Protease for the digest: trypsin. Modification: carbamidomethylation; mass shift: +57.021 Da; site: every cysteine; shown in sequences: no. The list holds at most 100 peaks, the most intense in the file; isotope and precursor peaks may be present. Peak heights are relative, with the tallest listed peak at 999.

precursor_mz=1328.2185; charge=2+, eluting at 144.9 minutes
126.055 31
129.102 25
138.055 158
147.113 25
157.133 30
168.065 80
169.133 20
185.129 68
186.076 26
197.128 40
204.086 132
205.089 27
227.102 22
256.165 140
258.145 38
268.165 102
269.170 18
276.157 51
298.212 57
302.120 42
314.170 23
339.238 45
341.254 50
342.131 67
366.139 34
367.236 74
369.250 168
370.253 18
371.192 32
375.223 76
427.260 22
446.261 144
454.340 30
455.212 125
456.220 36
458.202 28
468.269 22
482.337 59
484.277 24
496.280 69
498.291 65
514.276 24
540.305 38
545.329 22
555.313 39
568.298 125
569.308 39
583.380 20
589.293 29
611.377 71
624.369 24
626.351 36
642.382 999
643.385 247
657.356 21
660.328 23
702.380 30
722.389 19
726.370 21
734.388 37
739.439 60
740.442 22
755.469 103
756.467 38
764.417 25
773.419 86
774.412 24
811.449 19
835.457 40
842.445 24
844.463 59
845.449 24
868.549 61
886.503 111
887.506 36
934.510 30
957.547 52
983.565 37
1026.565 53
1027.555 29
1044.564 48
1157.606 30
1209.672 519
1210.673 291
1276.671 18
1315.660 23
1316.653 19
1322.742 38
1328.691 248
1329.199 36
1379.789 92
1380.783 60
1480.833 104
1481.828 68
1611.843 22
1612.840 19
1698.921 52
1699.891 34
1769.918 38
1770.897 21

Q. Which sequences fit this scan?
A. AIALLEQFASMTGIPEDIIPVAVEK
Match probability: 0.99

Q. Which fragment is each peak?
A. y1-H2O at 129.102 | y1 at 147.113 | a2 at 157.133 | PV-CO internal at 169.133 | b2 at 185.129 | PV internal at 197.128 | PE internal at 227.102 | b3 at 256.165 | y2-H2O at 258.145 | GIP internal at 268.165 | GIP internal iso1 at 269.170 | y2 at 276.157 | IAL internal at 298.212 | a4 at 341.254 | PED internal at 342.131 | PVAV internal at 367.236 | b4 at 369.250 | b4 iso1 at 370.253 | LEQ internal at 371.192 | y3 at 375.223 | y4 at 446.261 | a5 at 454.340 | IPED internal at 455.212 | IPED internal iso1 at 456.220 | b5 at 482.337 | LLEQ internal at 484.277 | PVAVE internal at 496.280 | y5 at 545.329 | PEDII internal at 568.298 | a6 at 583.380 | b6 at 611.377 | y6-H2O at 624.369 | y6 at 642.382 | y6 iso1 at 643.385 | b7 at 739.439 | b7 iso1 at 740.442 | y7 at 755.469 | y7 iso1 at 756.467 | y8 at 868.549 | b8 at 886.503 | b8 iso1 at 887.506 | b9 at 957.547 | y9 at 983.565 | b10-H2O at 1026.565 | b10-NH3 at 1027.555 | b10 at 1044.564 | b11-H2O at 1157.606 | y11 at 1209.672 | y11 iso1 at 1210.673 | b12 at 1276.671 | b13-H2O at 1315.660 | b13-H2O iso1 at 1316.653 | y12 at 1322.742 | y13 at 1379.789 | y13 iso1 at 1380.783 | y14 at 1480.833 | y14 iso1 at 1481.828 | y15 at 1611.843 | y15 iso1 at 1612.840 | y16 at 1698.921 | y17 at 1769.918